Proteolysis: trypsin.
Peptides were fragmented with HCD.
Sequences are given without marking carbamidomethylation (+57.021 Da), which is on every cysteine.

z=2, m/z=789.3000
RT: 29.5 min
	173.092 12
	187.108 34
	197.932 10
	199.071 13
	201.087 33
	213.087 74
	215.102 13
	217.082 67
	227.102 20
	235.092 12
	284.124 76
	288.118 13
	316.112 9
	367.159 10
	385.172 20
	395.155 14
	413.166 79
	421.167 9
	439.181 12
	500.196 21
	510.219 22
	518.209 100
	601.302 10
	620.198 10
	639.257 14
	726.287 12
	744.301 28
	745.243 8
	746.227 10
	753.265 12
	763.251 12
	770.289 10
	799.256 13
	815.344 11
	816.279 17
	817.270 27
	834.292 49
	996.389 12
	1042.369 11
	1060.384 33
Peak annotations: 235.092: y2 +ES, 518.209: y5 +PDA, 744.301: y7 +PE, 815.344: y8 +A, 215.102: b2 +DV, 763.251: b7, 834.292: b8 +A, 1060.384: b10 +PE, 217.082: y2-H2O, 288.118: y3-H2O, 500.196: y5-H2O, 726.287: y7-H2O, 745.243: b7-H2O, 746.227: b7-NH3, 770.289: b8-CH4SO, 816.279: b8-H2O, 817.270: b8-NH3, 996.389: b10-CH4SO, 1042.369: b10-H2O, 187.108: a2, 173.092: int(AE-CO), 201.087: int(AE), 213.087: int(PD), 227.102: int(PE), 284.124: int(PDA), 316.112: int(DAE), 413.166: int(EPDA), 439.181: int(PEPD), 510.219: int(PEPDA), 639.257: int(PEPDAE)
Best hit: DVGDNDM(ox)APEPDAES - 90%
Error: +1.2 ppm
Matched intensity: 88%
Cleavages seen: 5 of 14
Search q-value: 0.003
Observed mass: 1576.585 Da